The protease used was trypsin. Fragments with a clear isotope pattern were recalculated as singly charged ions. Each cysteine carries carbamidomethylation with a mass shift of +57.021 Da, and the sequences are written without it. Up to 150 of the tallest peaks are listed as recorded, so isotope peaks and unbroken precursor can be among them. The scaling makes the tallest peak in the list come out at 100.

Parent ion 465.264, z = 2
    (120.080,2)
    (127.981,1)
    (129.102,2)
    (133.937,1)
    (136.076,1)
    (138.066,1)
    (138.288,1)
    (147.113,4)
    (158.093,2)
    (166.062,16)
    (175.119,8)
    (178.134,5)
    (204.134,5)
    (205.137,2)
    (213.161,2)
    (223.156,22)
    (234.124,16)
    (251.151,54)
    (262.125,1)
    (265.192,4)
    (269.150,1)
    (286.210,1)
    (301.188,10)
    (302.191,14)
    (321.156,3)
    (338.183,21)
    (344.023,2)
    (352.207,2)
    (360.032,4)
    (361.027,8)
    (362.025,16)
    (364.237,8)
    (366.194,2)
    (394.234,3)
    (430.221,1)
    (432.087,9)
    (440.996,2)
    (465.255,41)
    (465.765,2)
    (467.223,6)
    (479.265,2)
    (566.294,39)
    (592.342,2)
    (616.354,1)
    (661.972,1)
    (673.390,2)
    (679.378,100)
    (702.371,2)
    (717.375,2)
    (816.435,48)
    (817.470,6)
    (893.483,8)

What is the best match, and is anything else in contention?
LHLVEYR
How sure: 0.99

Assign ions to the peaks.
y5 at 679.38 | b2 at 251.15 | y6 at 816.44 | y4 at 566.29 | a2 at 223.16 | y2 at 338.18 | y1 at 175.12 | b3 at 364.24 | y3 at 467.22 | y2-NH3 at 321.16 | y1-NH3 at 158.09 | internal-LV at 213.16 | internal-HLVE at 479.27 | b5 at 592.34 | immonium Y at 136.08

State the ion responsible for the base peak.
It is y5 at m/z 679.378: the last 5 residues (LVEYR), charge 1+.